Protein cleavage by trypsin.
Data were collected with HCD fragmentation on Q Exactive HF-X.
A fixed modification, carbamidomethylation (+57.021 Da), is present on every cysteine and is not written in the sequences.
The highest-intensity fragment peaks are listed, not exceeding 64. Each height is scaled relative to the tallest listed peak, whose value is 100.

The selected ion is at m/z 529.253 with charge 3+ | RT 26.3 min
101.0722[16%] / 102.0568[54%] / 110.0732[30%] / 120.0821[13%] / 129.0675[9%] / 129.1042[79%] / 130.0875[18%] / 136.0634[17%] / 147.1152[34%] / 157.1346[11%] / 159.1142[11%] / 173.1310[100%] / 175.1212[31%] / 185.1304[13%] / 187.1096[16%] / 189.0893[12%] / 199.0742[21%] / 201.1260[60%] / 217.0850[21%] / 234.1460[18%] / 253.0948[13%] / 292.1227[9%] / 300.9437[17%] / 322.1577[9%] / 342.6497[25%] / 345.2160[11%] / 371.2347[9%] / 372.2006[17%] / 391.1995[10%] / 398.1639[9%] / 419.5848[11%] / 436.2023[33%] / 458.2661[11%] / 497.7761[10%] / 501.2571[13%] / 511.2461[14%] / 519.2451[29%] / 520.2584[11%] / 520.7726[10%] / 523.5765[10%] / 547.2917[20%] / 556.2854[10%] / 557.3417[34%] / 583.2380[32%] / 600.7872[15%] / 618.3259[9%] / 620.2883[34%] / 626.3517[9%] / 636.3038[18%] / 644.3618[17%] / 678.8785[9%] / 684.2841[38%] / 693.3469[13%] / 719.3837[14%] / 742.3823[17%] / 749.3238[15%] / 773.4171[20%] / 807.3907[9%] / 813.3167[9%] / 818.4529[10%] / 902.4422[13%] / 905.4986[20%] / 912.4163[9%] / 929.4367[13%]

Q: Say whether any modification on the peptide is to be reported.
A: Yes, report oxidation on M10 and oxidation on M12.

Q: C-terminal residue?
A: Arginine, i.e. R.

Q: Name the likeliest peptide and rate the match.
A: KIESVSEETM(ox)NM(ox)R (confidence 99%)

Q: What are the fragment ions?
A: imm E = 102.0568, y5 = 684.2841, b5 = 557.3417, y5-CH4SO = 620.2883, y3 = 436.2023, y4 = 583.2380, y1 = 175.1212, y5++ = 342.6497, b7 = 773.4171, y3-CH4SO = 372.2006, b6 = 644.3618, b8 = 902.4422, b4 = 458.2661, precursor-NH3+++ = 523.5765, y6-H2O++ = 398.1639, b6-H2O = 626.3517, y4++ = 292.1227, y6 = 813.3167, b3 = 371.2347, y2 = 322.1577

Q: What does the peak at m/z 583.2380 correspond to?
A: mz=583.2380; ion=y4; description=the last 4 residues (MNMR), charge 1+

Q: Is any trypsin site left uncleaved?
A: Missed cleavages: 1; C-terminal to K1.